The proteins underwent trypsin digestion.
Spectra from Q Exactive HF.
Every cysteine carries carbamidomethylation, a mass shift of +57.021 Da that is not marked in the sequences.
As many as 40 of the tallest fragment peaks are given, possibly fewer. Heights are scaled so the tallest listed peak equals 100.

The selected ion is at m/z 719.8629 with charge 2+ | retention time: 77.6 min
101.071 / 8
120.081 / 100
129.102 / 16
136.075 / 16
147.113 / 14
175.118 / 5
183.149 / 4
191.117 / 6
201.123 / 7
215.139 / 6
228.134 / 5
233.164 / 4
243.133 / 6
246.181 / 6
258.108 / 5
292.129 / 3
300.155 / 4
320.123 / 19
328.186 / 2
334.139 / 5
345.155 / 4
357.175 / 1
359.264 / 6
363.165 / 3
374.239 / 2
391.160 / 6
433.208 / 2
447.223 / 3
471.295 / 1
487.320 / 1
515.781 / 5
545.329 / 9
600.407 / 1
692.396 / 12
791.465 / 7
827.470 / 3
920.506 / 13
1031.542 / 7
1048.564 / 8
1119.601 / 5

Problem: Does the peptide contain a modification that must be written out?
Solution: No.

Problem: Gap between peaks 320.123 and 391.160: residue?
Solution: Difference 71.037, in line with alanine (A) (residue mass 71.037).

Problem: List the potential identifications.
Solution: GDFAQEVFGELVK
Posterior probability: 0.99

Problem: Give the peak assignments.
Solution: Imm-Q (101.071), Imm-F (120.081), y1-H2O (129.102), y1 (147.113), internal EL-CO (215.139), internal EL (243.133), y2 (246.181), internal QE (258.108), a3 (292.129), internal GEL (300.155), b3 (320.123), internal DFA (334.139), internal QEV (357.175), y3 (359.264), a4 (363.165), b4 (391.160), internal EVFG (433.208), internal FGEL (447.223), y9-H2O^2+ (515.781), y5 (545.329), y6 (692.396), y7 (791.465), y8 (920.506), y9-NH3 (1031.542), y9 (1048.564), y10 (1119.601)